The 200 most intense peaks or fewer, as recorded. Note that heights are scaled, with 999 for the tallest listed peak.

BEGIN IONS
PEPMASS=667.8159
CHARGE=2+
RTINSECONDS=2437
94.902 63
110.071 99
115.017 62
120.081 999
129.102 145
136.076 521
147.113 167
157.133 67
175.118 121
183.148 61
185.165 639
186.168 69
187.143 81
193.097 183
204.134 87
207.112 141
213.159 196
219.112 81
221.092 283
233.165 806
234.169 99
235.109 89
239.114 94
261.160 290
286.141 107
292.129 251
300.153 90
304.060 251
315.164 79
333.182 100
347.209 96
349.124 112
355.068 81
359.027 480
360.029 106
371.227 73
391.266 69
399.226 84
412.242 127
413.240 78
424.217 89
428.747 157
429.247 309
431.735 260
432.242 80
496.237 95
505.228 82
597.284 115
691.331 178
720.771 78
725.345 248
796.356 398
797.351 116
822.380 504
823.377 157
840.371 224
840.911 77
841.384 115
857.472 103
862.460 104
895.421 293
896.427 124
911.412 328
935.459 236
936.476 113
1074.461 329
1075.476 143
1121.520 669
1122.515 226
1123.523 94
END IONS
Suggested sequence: FLYADGATYEGK
ID confidence: 99%
Modified residues: none; Theoretical neutral mass: 1333.6190 Da; Intensity explained: 35%; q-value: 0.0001; Taxon: Toxoplasma gondii; Residues whose order the peaks leave open: F1-L2, G6-A7
Ion assignments:
F immonium	120.081
y1-18	129.102
Y immonium	136.076
y1	147.113
y2	204.134
a2	233.165
a2+i	234.169
b2	261.160
y3-18	315.164
y3	333.182
b3	424.217
y4	496.237
y5	597.284
y7	725.345
y8	840.371
y9	911.412
y10	1074.461
Further peaks fit a co-eluting peptide: LVGEIMQETGTR [z=2] - y1 175.118, b2 213.159, b4 399.226, y7 822.380, y8 935.459, y10 1121.520

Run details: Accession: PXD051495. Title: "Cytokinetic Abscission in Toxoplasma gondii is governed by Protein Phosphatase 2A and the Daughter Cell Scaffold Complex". Species sampled: Toxoplasma gondii. Digestion protease: trypsin. MS instrument: Q Exactive HF.